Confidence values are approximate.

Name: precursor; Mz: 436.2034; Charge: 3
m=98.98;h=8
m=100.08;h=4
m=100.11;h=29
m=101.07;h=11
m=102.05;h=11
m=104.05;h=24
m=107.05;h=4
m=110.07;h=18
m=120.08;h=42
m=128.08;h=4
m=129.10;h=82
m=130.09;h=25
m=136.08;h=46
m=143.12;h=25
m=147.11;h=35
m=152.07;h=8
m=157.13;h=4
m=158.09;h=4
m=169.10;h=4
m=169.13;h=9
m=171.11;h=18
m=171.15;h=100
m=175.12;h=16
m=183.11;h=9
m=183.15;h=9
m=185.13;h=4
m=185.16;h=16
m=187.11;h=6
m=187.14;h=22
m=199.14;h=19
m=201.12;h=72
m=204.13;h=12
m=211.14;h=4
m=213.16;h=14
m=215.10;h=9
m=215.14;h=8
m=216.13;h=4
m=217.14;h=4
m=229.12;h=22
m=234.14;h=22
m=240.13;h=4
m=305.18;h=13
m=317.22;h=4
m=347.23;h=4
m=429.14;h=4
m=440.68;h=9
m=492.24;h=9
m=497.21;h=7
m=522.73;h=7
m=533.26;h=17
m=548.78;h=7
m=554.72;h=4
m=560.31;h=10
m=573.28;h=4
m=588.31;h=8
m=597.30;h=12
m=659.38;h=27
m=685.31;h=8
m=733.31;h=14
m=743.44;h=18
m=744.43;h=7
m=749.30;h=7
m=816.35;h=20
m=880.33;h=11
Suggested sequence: VVDLM(ox)C(cam)HMASK, very strong, 98%
Modified residues: oxidation on M5 and carbamidomethylation on C6
Formula: C53H91N15O17S3
Explained intensity: 41%
Neutral mass: 1305.588 Da
Ion assignments: 171.15: a2; 129.10: y1-H2O; 147.11: y1; 130.09: y1-NH3; 104.05: imm(M); 234.14: y2; 816.35: y7-CH4SO; 199.14: b2; 110.07: imm(H); 733.31: y6; 305.18: y3; 880.33: y7; 440.68: y7²⁺; 497.21: y8²⁺; 522.73: y9-CH4SO²⁺; 573.28: y5; 216.13: y2-H2O; 429.14: internal C(cam)HM; 554.72: y9²⁺

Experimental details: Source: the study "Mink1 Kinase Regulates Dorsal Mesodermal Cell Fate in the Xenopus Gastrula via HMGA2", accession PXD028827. Derived from Xenopus tropicalis. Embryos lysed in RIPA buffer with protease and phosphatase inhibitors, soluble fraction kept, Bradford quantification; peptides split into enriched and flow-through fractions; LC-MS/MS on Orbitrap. Sample details: material: whole embryo lysate, soluble fraction; genotype: wild type; treatment: uninjected control; time: stage 11.5. The data come from LTQ Orbitrap Elite.